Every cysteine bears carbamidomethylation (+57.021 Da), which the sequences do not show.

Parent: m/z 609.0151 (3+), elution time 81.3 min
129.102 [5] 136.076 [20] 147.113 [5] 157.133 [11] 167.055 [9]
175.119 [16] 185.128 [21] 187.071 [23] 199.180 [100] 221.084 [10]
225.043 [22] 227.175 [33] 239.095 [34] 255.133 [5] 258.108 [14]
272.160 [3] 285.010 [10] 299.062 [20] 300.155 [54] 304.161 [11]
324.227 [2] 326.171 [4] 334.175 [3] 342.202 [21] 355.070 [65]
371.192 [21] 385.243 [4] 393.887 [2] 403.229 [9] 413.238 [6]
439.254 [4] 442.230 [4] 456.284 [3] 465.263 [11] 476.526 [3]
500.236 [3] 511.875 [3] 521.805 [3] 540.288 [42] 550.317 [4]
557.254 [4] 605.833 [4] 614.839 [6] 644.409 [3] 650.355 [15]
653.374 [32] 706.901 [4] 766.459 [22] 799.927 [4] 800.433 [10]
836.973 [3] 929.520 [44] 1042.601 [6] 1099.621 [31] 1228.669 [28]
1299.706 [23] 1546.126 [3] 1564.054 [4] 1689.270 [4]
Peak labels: 136.076 immonium Y, 157.133 AL-CO internal, 175.119 y1, 185.128 AL internal, 187.071 DA internal, 199.180 a2, 227.175 b2, 258.108 AEG internal, 300.155 IDA internal, 304.161 y2, 334.175 GLY internal, 342.202 b3, 371.192 DALA internal, 385.243 a4, 403.229 y3, 413.238 b4, 465.263 y7++, 521.805 y8++, 540.288 y4, 550.317 y9++, 605.833 y10-H2O++, 614.839 y10++, 650.355 y11++, 653.374 y5, 706.901 y12++, 766.459 y6, 799.927 y14++, 929.520 y7, 1042.601 y8, 1099.621 y9, 1228.669 y10, 1299.706 y11
ID: LIDALAEGLYLLHVER
ID confidence: firm, 99%
Modifications: none; Calculated monoisotopic mass: 1824.0145 Da; Intensity explained: 72%; Cleavages seen: 14 of 15; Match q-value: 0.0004; Precursor neutral mass: 1824.023 Da; Order not fixed by the main ion series: none

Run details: Digestion of the proteins employed trypsin. The measurements were made on Q Exactive HF.